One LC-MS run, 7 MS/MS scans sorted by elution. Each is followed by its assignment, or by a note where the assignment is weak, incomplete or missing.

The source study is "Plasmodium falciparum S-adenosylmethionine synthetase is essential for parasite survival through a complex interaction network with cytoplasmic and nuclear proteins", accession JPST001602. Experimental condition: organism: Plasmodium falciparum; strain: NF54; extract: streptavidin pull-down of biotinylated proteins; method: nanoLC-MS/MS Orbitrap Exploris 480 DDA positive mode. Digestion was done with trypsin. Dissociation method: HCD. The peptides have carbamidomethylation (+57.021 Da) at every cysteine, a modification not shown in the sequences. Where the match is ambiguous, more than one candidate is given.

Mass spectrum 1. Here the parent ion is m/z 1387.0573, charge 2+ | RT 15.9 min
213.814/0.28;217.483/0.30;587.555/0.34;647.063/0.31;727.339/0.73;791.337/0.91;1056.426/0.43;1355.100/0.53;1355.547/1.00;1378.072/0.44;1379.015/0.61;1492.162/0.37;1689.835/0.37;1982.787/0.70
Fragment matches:
y7: 791.337
b16: 1982.787
y7-CH4SO: 727.339
p-H2O++: 1378.072
Peptide call: (pyro)-QQQQQQQEAYDDEDHQPEM(ox)EGGR
Conf.: low

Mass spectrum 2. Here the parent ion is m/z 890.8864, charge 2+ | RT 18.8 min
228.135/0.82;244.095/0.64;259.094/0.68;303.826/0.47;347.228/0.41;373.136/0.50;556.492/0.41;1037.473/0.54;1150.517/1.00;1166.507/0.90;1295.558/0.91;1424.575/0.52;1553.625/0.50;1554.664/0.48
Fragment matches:
y3: 347.228
y9: 1037.473
y10: 1166.507
y11: 1295.558
y12: 1424.575
y13: 1553.625
b2: 228.135
int. NE: 244.095
int. EE: 259.094
int. NEE: 373.136
Peptide call: INEEEEEEEESSSLK
Conf.: fairly high
Monoisotopic mass: 1779.7534 Da
Order not shown by the fragments: I1-N2, E7-S12, S13-K15

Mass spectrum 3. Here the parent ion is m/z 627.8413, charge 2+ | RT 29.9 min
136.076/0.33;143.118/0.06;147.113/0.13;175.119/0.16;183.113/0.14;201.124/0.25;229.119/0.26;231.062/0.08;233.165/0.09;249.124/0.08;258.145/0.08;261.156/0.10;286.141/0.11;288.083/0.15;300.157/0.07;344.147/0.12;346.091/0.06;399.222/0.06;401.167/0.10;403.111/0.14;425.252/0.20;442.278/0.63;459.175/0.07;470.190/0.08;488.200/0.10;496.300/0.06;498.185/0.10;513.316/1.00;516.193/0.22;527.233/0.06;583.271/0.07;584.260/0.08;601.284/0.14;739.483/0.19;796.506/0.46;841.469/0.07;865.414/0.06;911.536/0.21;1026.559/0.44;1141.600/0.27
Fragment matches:
y1: 175.119
y4: 442.278
y5: 513.316
y7: 739.483
y8: 796.506
y9: 911.536
y10: 1026.559
y11: 1141.600
b2: 229.119
b3: 344.147
b4: 459.175
b5: 516.193
y4-NH3: 425.252
b5-H2O: 498.185
a2: 201.124
a5: 488.200
int. DD: 231.062
int. DGL: 286.141
int. DDG: 288.083
int. DDD: 346.091
int. DGLI: 399.222
int. DDGL: 401.167
int. DDDG: 403.111
Peptide call: LDDDGLIAPGIR
Conf.: high
Monoisotopic mass: 1253.6616 Da
Order not shown by the fragments: P9-I11

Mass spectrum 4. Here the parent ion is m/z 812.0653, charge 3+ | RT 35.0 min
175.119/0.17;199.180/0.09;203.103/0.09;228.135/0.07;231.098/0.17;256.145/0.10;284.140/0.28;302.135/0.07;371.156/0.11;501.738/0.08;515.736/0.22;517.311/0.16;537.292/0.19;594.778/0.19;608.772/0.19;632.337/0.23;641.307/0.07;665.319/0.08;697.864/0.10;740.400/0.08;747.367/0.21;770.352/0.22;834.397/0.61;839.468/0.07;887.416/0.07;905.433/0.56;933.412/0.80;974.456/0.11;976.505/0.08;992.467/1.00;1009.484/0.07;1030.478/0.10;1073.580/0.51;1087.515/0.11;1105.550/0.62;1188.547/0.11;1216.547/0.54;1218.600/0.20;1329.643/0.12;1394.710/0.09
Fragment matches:
y1: 175.119
y4: 517.311
y5: 632.337
y6: 747.367
y7: 834.397
y8: 905.433
y9: 992.467
y10: 1105.550
b2: 228.135
b5: 641.307
b6: 770.352
b7: 933.412
b8++: 515.736
b9: 1216.547
b9++: 608.772
b10++: 665.319
y8-H2O: 887.416
y9-H2O: 974.456
a9: 1188.547
int. PW-CO: 256.145
int. PW: 284.140
Peptide call: VQFHEEYPWILSASDDQTIR
Conf.: high
Monoisotopic mass: 2433.1601 Da
Order not shown by the fragments: V1-Q2, F3-E5, Q17-I19

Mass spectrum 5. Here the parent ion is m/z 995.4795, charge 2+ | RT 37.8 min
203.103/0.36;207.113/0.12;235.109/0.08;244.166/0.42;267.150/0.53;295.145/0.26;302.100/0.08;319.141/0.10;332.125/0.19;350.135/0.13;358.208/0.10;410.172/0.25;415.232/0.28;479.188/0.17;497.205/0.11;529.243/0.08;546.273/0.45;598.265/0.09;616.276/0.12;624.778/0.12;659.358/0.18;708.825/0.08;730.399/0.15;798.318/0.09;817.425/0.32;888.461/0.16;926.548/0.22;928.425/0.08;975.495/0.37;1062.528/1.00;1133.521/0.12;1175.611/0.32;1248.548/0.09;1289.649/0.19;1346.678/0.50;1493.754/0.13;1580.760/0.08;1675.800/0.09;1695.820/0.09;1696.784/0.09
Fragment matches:
y2: 244.166
y3: 358.208
y4: 415.232
y5: 546.273
y6: 659.358
y7: 730.399
y8: 817.425
y9: 888.461
y10: 975.495
y11: 1062.528
y12: 1175.611
y13: 1289.649
y14: 1346.678
y15: 1493.754
y16: 1580.760
y17: 1695.820
b2: 295.145
b3: 410.172
b4: 497.205
b8: 928.425
y5-NH3: 529.243
b4-H2O: 479.188
b7-NH3: 798.318
a2: 267.150
int. SF-CO: 207.113
int. SF: 235.109
int. FGN: 319.141
int. FDS-H2O: 332.125
int. FDS: 350.135
Peptide call: FFDSFGNLSSASAIMGNPK
Conf.: high
Monoisotopic mass: 1988.9302 Da
Order not shown by the fragments: P18-K19

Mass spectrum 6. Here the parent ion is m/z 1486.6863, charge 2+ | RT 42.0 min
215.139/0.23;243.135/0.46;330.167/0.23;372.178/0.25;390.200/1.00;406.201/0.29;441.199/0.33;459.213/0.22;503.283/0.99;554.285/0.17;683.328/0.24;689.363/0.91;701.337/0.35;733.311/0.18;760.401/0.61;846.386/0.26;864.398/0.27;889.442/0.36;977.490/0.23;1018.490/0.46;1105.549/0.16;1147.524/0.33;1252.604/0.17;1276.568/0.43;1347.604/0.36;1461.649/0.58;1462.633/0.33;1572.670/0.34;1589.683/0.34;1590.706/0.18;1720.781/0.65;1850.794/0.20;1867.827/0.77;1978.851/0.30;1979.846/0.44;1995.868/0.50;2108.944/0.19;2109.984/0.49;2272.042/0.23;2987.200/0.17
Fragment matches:
y3: 390.200
y4: 503.283
y5: 689.363
y6: 760.401
y7: 889.442
y8: 1018.490
y9: 1147.524
y10: 1276.568
y11: 1347.604
y12: 1461.649
y13: 1589.683
y14: 1720.781
y15: 1867.827
y16: 1995.868
y17: 2108.944
y18: 2272.042
b2: 243.135
b3: 372.178
b4: 459.213
b6: 701.337
b7: 864.398
b8: 977.490
b9: 1105.549
b10: 1252.604
y13-NH3: 1572.670
y15-NH3: 1850.794
y16-NH3: 1978.851
b4-H2O: 441.199
b5-H2O: 554.285
b6-H2O: 683.328
b7-H2O: 846.386
a2: 215.139
int. ESL: 330.167
int. LEY: 406.201
y16-NH3 M+1: 1979.846
Peptide call: LEESLEYLQFMQNAEEEEAWINEK
Conf.: high
Monoisotopic mass: 2971.3433 Da
Order not shown by the fragments: L1-E2, L5-E6, N22-K24

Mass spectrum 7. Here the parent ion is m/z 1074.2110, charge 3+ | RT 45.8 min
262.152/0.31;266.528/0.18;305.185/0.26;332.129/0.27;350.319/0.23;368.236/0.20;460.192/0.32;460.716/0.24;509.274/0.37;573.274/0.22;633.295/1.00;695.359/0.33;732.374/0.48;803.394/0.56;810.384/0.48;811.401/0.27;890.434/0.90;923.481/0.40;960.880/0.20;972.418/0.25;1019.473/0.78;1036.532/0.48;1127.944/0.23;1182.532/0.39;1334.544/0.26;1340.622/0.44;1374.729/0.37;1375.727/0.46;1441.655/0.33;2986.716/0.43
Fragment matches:
y3: 305.185
y5: 509.274
y6: 695.359
y7: 810.384
y8: 923.481
y9: 1036.532
y12: 1374.729
y12 M+1: 1375.727
Peptide call: DLKPENILYVDNTEDSPIQIIDWGFASK
Conf.: low